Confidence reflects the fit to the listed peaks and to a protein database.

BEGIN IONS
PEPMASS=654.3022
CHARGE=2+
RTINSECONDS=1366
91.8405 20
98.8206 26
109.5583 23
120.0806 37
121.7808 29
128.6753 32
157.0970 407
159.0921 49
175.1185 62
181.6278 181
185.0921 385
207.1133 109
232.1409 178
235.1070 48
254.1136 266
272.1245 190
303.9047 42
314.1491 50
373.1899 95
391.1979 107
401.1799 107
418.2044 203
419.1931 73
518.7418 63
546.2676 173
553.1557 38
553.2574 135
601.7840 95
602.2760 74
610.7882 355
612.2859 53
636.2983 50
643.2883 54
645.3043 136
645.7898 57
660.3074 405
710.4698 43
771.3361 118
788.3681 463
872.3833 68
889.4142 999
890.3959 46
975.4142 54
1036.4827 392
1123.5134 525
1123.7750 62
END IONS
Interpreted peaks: y1 +R 175.1185; y2 +G 232.1409; y4 +GE 418.2044; y5 +Q 546.2676; y6 +N 660.3074; y7 +Q 788.3681; y8 +T 889.4142; y9 +F 1036.4827; y9++ 518.7418; y10 +S 1123.5134; y11++ +P 610.7882; b2 +SP 185.0921; b3 +S 272.1245; b4 +F 419.1931; b8 890.3959; y7-NH3 771.3361; y10-H2O++ 553.2574; y11-H2O++ 601.7840; y11-NH3++ 602.2760; b3-H2O 254.1136; b4-H2O 401.1799; b8-H2O 872.3833; a2 157.0970; a4 391.1979; parent-H2O++ 645.3043; parent-NH3++ 645.7898; internal SF-CO 207.1133; internal SF 235.1070; F immonium 120.0806
Possible identities:
1. SPSFTQNQGEGR [99%]
Modified residues: none; Molecular formula: C53H82N18O21; Monoisotopic mass: 1306.5902 Da; Precursor error: -0.3 ppm; Share of listed intensity explained: 87%; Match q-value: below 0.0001; Neutral mass: 1306.590 Da; Order taken from the database: G9-E10

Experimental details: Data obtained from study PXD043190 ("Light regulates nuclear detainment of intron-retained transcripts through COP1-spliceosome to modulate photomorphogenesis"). Species: Arabidopsis thaliana. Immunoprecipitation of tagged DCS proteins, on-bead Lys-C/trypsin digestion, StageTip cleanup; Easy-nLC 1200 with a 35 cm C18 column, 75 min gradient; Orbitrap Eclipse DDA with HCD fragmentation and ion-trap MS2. Experimental condition: genotype: DCS1 overexpression (YFP tag); treatment: immunoprecipitation bait DCS1 (YFP tag). Peptides were produced with trypsin as the protease. Fragmentation mode: HCD.